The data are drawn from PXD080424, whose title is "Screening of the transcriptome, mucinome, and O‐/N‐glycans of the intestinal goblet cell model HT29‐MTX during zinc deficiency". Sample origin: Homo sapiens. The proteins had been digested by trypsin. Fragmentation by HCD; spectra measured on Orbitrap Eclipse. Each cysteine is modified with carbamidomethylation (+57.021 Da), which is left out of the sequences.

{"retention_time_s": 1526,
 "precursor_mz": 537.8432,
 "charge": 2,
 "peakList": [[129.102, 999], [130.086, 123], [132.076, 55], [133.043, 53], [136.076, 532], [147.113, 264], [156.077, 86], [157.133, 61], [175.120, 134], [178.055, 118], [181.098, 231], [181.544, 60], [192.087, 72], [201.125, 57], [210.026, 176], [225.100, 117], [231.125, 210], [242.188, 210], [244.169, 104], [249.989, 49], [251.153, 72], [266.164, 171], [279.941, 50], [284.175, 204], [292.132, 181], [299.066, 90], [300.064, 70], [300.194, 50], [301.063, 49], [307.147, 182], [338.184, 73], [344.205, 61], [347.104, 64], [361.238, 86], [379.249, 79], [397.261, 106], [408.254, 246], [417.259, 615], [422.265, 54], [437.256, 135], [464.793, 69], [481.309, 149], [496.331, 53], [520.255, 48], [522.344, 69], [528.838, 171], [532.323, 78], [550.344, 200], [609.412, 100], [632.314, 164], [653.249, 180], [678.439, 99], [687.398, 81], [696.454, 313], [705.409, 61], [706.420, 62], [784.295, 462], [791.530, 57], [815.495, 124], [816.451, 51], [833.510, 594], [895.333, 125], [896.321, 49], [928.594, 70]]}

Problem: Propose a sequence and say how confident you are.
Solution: LKHSLVLHK
Confidence: 99%
Close rivals: n/a

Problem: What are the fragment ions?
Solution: y1-NH3 (130.086); y1 (147.113); b2 (242.188); y2-H2O (266.164); y2 (284.175); int SLV (300.194); int HSL (338.184); b3-H2O (361.238); b3 (379.249); y3 (397.261); y7-H2O 2+ (408.254); y7 2+ (417.259); int HSLV (437.256); b8 2+ (464.793); y8 2+ (481.309); y4 (496.331); parent-H2O 2+ (528.838); y5 (609.412); b6 (678.439); y6 (696.454); b7 (791.530); y7-H2O (815.495); y7 (833.510); b8 (928.594)

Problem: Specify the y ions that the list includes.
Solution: y1, y2, y3, y4, y5, y6, y7 and y8.

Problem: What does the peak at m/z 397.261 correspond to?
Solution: m/z 397.261 is labelled y3, which refers to the last 3 residues (LHK), charge 1+.

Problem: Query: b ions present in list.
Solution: b2, b3, b6, b7 and b8.